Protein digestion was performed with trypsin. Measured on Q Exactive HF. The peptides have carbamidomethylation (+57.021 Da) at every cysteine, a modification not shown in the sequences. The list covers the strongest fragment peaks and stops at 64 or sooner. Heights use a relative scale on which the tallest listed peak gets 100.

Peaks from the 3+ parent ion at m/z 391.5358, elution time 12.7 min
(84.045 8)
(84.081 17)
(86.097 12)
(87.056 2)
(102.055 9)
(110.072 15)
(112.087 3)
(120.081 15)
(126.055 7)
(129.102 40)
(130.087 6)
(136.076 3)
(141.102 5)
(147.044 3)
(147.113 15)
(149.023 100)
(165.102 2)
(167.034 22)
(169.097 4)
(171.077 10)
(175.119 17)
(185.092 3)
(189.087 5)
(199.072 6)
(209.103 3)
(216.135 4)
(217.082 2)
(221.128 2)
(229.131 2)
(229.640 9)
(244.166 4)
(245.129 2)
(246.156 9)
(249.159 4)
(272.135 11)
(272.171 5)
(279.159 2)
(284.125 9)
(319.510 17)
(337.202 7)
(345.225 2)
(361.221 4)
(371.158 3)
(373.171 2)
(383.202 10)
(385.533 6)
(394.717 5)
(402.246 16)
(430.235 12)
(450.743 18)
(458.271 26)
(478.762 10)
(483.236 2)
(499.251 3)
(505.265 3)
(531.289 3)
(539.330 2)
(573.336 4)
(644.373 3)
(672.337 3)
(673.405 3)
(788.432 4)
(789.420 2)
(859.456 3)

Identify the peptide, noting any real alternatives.
ESPADSKPSVR
Estimated probability: 0.99

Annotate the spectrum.
y1 175.119 | y3 361.221 | y4 458.271 | y4²⁺ 229.640 | y6 673.405 | y6²⁺ 337.202 | y7 788.432 | y7²⁺ 394.717 | y8 859.456 | y8²⁺ 430.235 | y9²⁺ 478.762 | y9³⁺ 319.510 | b2 217.082 | y4-NH3²⁺ 221.128 | b2-H2O 199.072 | a1 102.055 | a2 189.087 | p-H2O³⁺ 385.533 | internal-PAD 284.125 | internal-SPAD 371.158 | internal-PADSK 499.251 | imm E-H2O 84.045 | imm K-NH3 84.081 | imm R-NH3 112.087